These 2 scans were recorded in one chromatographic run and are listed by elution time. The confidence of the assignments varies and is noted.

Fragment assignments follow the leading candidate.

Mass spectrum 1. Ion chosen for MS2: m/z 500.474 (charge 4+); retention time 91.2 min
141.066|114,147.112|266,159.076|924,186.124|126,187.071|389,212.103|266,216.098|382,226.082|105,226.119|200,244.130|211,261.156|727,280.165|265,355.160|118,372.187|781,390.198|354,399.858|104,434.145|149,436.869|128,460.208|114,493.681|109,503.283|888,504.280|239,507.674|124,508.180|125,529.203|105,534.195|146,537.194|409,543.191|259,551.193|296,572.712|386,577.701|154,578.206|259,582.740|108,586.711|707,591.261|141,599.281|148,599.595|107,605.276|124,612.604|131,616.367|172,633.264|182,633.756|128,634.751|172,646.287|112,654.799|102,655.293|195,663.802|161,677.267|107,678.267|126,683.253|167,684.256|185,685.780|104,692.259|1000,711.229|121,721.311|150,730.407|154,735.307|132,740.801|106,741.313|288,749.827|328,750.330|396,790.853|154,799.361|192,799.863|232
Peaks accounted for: {"y1 +K": 147.112, "y2 +N": 261.156, "y3 +E": 390.198, "y4 +L": 503.283, "y5 +I": 616.367, "y6 +N": 730.407, "y13^2+": 721.311, "y14^2+ +G": 749.827, "y15^2+ +V": 799.361, "b2 +DA": 187.071, "b7": 711.229, "y2-NH3": 244.130, "y3-H2O": 372.187, "y14-NH3^2+": 741.313, "y15-NH3^2+": 790.853, "a2": 159.076, "y14^2+ M+1": 750.330, "y15^2+ M+1": 799.863}
Plausible peptides: {"DATNVGDEGGFAPNILENK, carrying a calcium ion in place of two protons (+37.947 Da) at an undetermined site": "90%"}
Precursor neutral mass: 1997.867 Da

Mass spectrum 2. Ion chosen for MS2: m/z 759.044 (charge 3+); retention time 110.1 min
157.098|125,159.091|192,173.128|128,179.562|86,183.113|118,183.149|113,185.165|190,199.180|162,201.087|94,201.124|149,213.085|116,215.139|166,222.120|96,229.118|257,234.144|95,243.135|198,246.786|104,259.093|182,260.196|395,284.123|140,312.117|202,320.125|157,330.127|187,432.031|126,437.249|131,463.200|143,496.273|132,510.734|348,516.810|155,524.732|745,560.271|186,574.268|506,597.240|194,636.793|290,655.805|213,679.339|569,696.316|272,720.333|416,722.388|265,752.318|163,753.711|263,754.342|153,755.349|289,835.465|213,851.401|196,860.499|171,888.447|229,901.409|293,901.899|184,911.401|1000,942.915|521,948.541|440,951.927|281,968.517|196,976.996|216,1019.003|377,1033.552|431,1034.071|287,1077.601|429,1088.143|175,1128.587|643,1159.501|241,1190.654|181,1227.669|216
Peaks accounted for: {"y2 +LK": 260.196, "y9": 1128.587, "y10 +V": 1227.669, "b5": 597.240, "b6 +V": 696.316, "b8 +SQ": 911.401, "b9^2+ +H": 524.732, "b10^2+ +V": 574.268, "b11^2+ +Y": 655.805, "b13^2+ +QA": 755.349, "b15^2+ +YE": 901.409, "b16^2+ +T": 951.927, "b16-H2O^2+": 942.915}
Plausible peptides: {"C(+39.99)RAPEVSQHVYQAYETILK": "70%"}
Precursor neutral mass: 2274.110 Da

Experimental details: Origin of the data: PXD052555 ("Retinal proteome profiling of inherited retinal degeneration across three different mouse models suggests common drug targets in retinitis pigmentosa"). The sample was obtained from Mus musculus. Retinal proteomes of inherited retinal degeneration mouse models were compared with age- and sex-matched wild-type mice to find shared disease pathways and possible drug targets in retinitis pigmentosa. This set holds the rd10 cohort reared in darkness to postnatal day 28, then moved to cyclic light and sampled at postnatal day 38, with 6 rd10 and 6 wild-type retinas analysed by data-dependent acquisition. Sample details: material: retina; genotype: wild type; health: healthy; time: postnatal day 38; setting: dark rearing to postnatal day 28, then cyclic light rearing for 9 days; sex: male. Protein digestion was performed with trypsin. Run on Q Exactive, fragmented with HCD.